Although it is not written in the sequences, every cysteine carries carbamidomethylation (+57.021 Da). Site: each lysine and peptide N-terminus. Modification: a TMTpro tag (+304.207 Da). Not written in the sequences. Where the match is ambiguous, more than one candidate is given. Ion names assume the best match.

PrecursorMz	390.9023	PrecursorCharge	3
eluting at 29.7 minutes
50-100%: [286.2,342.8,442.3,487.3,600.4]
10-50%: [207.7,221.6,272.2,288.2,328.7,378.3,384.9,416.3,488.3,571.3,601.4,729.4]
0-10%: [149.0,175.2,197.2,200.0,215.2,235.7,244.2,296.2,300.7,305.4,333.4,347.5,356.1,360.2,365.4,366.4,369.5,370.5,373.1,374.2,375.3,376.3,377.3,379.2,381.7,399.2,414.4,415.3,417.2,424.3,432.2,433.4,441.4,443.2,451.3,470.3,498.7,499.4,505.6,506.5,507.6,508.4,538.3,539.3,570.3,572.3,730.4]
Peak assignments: 175.2 = y1 +R, 288.2 = y2 +L, 416.3 = y3 +Q, 487.3 = y4 +A, 244.2 = y4^2, 600.4 = y5 +L, 300.7 = y5^2, 729.4 = y6 +E, 365.4 = y6^2, 221.6 = b1^2 +H, 571.3 = b2 +E, 286.2 = b2^2, 342.8 = b3^2 +L, 378.3 = b4^2 +A, 399.2 = y3-NH3, 442.3 = b1 or b5^2, 384.9 = precursor-H2O^3, 417.2 = y3 iso1, 488.3 = y4 iso1, 572.3 = b2 iso1, 601.4 = y5 iso1, 730.4 = y6 iso1
Peptide candidates:
#1 HELAQLR (confidence 0.99)
Modifications: only the fixed ones | Elemental formula: C45[13C]7H88N14[15N]2O14 | Theoretical neutral mass: 1169.6841 Da | Error: +0.8 ppm | Explained intensity: 72% | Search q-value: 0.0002 | From protein: Huntingtin-interacting protein 1-related protein (HIP1R, O75146) | Residues: 414-420 | Species: Homo sapiens | Observed mass: 1169.685 Da

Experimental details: Taxon: Homo sapiens. Experimental condition: material: retina (macular punch inferior to fovea); mixed in multiplex: post-mortem interval 12 h and 18 h, 7 donors; fraction: high pH fraction 21% acetonitrile. Peptides were generated by digestion with trypsin. The spectra come from Orbitrap Eclipse, and fragmentation was by CID. Fragment masses are of low resolution, good to about 0.5 m/z.